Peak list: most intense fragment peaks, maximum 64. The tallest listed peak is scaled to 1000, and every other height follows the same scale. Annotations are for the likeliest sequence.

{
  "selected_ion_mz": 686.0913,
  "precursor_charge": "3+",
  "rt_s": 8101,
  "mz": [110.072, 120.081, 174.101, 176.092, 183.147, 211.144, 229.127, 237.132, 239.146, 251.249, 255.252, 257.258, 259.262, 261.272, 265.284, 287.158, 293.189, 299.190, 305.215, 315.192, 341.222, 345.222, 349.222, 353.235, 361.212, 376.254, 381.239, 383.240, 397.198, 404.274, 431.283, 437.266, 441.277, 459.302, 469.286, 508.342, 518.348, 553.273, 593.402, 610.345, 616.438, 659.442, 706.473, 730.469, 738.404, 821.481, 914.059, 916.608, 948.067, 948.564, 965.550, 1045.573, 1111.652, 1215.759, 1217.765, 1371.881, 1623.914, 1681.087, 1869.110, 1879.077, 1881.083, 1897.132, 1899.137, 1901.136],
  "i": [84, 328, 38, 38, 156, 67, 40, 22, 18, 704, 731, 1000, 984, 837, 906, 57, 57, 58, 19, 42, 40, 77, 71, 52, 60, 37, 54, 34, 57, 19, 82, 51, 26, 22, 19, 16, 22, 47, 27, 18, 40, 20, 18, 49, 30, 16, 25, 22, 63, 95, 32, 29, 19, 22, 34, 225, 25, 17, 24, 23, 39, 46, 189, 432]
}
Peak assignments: immonium F = 120.081; y4-NH3^2 = 345.222; b1 = 376.254; b3 = 610.345; y4 = 706.473; b4 = 738.404; y6 = 916.608
Peptide: (tmtpro)-AFSQFVRPLIAAK(tmtpro) [0.90]
Monoisotopic mass: 2055.2490 Da
Bonds covered: 5 of 12
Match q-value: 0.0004
Order not fixed by the main ion series: F2-S3, F5-R7, P8-L9, I10-K13

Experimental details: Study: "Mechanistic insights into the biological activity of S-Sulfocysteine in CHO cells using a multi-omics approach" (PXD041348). The origin of the sample is Cricetulus griseus. Conditions of this sample: run type: fraction series; strain: CHO-K1 GS; material: cells; extract: tryptic peptides, high pH reversed-phase fraction; fraction: fraction 4. The protease used was trypsin. Instrument | timsTOF Pro.